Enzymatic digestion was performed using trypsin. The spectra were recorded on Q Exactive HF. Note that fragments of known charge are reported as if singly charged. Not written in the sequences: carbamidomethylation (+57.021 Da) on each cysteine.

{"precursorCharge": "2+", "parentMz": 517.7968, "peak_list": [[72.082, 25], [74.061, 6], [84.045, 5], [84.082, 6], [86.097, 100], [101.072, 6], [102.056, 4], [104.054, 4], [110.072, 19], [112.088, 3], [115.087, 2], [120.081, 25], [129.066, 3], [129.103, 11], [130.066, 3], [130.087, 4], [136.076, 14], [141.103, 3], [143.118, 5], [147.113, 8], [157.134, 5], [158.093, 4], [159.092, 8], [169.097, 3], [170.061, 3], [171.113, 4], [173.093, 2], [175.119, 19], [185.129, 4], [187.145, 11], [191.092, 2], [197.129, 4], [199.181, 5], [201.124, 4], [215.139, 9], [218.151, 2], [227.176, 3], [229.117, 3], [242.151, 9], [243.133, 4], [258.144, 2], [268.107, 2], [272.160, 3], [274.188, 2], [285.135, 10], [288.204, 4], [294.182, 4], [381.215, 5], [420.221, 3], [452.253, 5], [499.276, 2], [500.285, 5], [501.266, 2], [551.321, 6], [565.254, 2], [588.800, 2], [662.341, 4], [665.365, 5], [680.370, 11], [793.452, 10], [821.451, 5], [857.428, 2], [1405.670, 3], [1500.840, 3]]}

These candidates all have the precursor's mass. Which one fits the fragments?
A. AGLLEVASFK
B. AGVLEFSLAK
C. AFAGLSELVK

Candidate A. Counting the matched b and y ions gives 9 for A, 3 for B and 1 for C.

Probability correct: 0.99
Assigned peaks:
imm. V	72.08
imm. E-H2O	84.05
imm. K-NH3	84.08
imm. L/I	86.10
a2	101.07
imm. E	102.06
imm. F	120.08
b2	129.07
y1-H2O	129.10
y1-NH3	130.09
int GL-CO	143.12
y1	147.11
int GL	171.11
int LL-CO	199.18
int EV-CO	201.12
int LE-CO	215.14
int LL	227.18
int EV	229.12
b3	242.15
int LE	243.13
int VAS	258.14
y2	294.18
y3	381.22
y4	452.25
y5	551.32
y6	680.37
y7	793.45